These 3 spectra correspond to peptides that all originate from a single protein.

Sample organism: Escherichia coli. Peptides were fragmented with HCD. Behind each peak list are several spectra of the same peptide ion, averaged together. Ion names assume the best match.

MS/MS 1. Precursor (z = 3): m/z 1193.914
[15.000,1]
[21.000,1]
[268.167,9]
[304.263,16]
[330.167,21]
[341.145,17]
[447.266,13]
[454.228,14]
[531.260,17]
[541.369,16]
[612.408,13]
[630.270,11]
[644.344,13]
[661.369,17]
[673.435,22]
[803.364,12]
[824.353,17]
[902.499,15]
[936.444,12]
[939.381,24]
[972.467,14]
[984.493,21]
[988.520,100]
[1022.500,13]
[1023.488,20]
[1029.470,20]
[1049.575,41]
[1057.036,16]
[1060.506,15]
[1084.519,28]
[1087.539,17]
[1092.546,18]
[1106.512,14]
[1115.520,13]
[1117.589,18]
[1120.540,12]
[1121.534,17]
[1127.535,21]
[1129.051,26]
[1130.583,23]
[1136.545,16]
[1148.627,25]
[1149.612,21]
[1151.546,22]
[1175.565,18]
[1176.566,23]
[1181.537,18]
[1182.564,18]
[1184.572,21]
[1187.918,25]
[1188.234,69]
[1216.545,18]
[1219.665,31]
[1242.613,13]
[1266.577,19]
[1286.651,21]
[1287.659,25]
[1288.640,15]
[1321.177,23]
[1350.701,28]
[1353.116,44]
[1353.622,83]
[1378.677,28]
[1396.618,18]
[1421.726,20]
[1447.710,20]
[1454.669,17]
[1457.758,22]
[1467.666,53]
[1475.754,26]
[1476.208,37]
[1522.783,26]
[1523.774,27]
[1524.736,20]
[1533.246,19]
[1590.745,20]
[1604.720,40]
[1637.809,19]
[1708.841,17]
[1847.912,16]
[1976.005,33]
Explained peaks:
internal PGL	268.167
b3	330.167
y4	447.266
internal PGLAD	454.228
b6	630.270
y6	673.435
b8	824.353
y8	902.499
b18(2+)	936.444
b9	939.381
y19(2+)	988.520
b20(2+)	1029.470
y9	1049.575
y20(2+)	1057.036
y21(2+)	1092.546
b22-H2O(2+)	1106.512
b22(2+)	1115.520
y10	1148.627
y10+i	1149.612
p-H2O(3+)	1187.918
p-NH3(3+)	1188.234
b24(2+)	1216.545
y11	1219.665
y25(2+)	1321.177
y12	1350.701
y26(2+)	1378.677
b13	1396.618
y13	1421.726
b14	1467.666
y28(2+)	1475.754
y14	1522.783
y14+i	1523.774
y29-NH3(2+)	1524.736
y29(2+)	1533.246
b15	1604.720
y15	1637.809
y16	1708.841
y19	1976.005
Match: SLEANN(+0.98)GHDGTWIAHPGLADTAMAVFNDILGSRK
Conf.: strong, 95%

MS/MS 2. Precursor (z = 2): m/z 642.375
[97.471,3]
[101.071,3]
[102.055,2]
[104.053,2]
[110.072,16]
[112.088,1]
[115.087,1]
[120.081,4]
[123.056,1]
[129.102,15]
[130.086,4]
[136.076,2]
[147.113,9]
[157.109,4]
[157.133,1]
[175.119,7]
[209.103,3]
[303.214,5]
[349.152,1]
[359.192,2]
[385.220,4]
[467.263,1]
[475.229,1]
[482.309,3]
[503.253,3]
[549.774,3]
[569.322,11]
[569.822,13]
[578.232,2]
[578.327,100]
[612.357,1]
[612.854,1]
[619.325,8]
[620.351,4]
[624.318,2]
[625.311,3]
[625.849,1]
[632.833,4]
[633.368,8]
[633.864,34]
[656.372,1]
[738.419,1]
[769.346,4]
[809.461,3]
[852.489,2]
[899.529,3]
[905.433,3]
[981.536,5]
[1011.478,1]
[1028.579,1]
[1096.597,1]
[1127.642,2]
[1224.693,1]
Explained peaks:
Imm-E	102.055
Imm-R-NH3	112.088
y1-H2O	129.102
y1-NH3	130.086
y1	147.113
y2	303.214
b3	385.220
b10(2+)	569.322
b10(2+)+i	569.822
p-H2O(2+)	633.368
p-NH3(2+)	633.864
b6	656.372
b8	852.489
y8	899.529
b9	981.536
y9	1028.579
y10	1127.642
Match: RVEITGPVERK
Conf.: very strong, 99%

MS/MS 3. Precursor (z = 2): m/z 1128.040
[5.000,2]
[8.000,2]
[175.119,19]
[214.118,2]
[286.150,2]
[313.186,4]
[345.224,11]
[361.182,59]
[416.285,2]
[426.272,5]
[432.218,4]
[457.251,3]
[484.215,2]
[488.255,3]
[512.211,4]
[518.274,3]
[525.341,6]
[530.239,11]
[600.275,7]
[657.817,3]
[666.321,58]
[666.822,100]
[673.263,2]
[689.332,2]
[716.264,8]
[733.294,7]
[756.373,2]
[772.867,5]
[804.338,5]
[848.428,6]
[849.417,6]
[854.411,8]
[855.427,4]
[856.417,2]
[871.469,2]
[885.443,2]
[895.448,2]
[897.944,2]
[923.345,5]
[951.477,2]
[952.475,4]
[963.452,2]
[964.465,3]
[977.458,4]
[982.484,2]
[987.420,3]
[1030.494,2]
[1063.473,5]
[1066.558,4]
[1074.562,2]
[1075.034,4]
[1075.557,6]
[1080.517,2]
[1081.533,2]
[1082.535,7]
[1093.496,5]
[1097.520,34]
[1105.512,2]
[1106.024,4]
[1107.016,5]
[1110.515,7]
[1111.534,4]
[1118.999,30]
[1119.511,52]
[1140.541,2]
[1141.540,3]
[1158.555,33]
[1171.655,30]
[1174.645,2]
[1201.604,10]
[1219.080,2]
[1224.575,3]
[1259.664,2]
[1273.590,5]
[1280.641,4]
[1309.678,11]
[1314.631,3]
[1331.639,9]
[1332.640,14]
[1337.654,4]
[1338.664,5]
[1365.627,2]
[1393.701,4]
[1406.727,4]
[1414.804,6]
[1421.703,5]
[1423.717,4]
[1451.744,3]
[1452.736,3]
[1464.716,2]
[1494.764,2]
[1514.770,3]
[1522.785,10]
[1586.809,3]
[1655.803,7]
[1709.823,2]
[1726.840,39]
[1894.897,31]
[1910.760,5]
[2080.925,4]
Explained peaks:
y1	175.119
b2	286.150
y3	361.182
internal QLLA	426.272
b4-NH3	512.211
b5	600.275
y6-NH3	716.264
y6	733.294
y7	804.338
b9	982.484
y9	1030.494
b10	1097.520
y10-H2O	1140.541
y10-NH3	1141.540
y10	1158.555
y11	1273.590
b12	1338.664
b13	1451.744
b13+i	1452.736
b14	1522.785
y15	1655.803
y16-NH3	1709.823
y16	1726.840
b17	1894.897
Match: REQDAPITADQLLAPC(+57.02)DGER
Conf.: very strong, 99%

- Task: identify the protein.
  Malate synthase A (aceB, P08997).

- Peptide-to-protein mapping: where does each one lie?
  RVEITGPVERK (91-101), SLEANNGHDGTWIAHPGLADTAMAVFNDILGSRK (354-387), REQDAPITADQLLAPCDGER (394-413).

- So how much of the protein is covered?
  They cover 65 of 533 residues (12%).